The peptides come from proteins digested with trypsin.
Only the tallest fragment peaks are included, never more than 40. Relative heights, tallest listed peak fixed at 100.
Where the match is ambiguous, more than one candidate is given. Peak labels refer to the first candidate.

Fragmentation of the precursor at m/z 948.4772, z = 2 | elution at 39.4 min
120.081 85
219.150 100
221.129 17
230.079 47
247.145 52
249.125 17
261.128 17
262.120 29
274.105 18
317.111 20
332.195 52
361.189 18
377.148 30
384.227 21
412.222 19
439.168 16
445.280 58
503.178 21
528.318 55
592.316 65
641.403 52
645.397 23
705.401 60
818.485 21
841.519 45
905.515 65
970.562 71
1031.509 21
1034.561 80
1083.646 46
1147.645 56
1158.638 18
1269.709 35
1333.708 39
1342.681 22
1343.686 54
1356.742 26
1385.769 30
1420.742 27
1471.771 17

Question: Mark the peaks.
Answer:
332.195 y3
445.280 y4
592.316 y5
705.401 y6
818.485 y7
905.515 y8
1034.561 y9
1147.645 y10
1333.708 y12
1420.742 y13
247.145 b2
361.189 b3
528.318 y5-CH4SO
641.403 y6-CH4SO
841.519 y8-CH4SO
970.562 y9-CH4SO
1083.646 y10-CH4SO
1269.709 y12-CH4SO
1356.742 y13-CH4SO
1471.771 y14-CH4SO
219.150 a2
230.079 int ND
261.128 int IM[Oxidation]
262.120 int FN
274.105 int SGE
317.111 int NDS
377.148 int FND
120.081 immonium F

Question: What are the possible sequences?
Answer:
1. VFNDSGEIESIIM[Oxidation]LGQK (0.99)

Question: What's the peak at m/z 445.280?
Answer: That peak, m/z 445.280, is y4: the last 4 residues (LGQK), charge 1+.

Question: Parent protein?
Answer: DNA-binding protein modulo (mod, P13469), residues 439 to 455.

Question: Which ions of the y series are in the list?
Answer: y3, y4, y5, y6, y7, y8, y9, y10, y12 and y13.

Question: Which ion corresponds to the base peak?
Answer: The ion a2 gives the peak at m/z 219.150; it corresponds to the first 2 residues (VF), charge 1+, minus CO.